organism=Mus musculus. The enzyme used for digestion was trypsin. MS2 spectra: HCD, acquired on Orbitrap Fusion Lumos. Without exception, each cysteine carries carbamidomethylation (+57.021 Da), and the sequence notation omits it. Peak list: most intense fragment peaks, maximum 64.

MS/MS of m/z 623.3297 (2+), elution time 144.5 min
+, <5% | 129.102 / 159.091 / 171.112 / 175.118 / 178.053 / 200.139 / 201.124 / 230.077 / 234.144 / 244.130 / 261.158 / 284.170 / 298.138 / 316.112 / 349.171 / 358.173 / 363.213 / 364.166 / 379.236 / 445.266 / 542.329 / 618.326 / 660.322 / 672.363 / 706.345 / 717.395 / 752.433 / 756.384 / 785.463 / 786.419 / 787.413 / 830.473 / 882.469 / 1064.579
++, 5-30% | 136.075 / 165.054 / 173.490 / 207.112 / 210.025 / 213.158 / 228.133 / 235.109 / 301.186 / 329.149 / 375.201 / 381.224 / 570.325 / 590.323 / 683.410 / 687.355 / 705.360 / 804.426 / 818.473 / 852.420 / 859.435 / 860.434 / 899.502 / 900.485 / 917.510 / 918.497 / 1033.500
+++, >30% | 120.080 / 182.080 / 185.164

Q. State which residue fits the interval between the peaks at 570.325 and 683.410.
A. Between the peaks lies a gap of 113.085, matching leucine or isoleucine (L/I), for which the residue mass is 113.084.

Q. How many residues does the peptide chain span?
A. Residue count: 10.

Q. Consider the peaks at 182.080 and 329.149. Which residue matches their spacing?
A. The residue matching the gap of 147.069 is phenylalanine (F), residue mass 147.068.

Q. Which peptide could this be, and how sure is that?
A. {"LVDKNIFSFY": "99%"}

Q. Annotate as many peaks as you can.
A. Imm-F (120.080), Imm-Y (136.075), y1 (182.080), a2 (185.164), internal NI-28 (200.139), internal FS-28 (207.112), b2 (213.158), internal NI (228.133), internal FS (235.109), internal DK (244.130), internal IF (261.158), y2 (329.149), internal DKN (358.173), internal NIF (375.201), a5 (542.329), b5 (570.325), b6 (683.410), b7 (830.473), b8-18 (899.502), b8-17 (900.485), b8 (917.510), y8 (1033.500), b9 (1064.579)

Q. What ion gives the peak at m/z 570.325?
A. The identity of the m/z 570.325 peak is b5: the first 5 residues (LVDKN), charge 1+.

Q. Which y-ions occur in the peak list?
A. y1, y2 and y8.

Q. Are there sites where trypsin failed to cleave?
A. The peptide has 1, after K4.

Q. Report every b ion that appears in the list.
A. b2, b5, b6, b7, b8 and b9.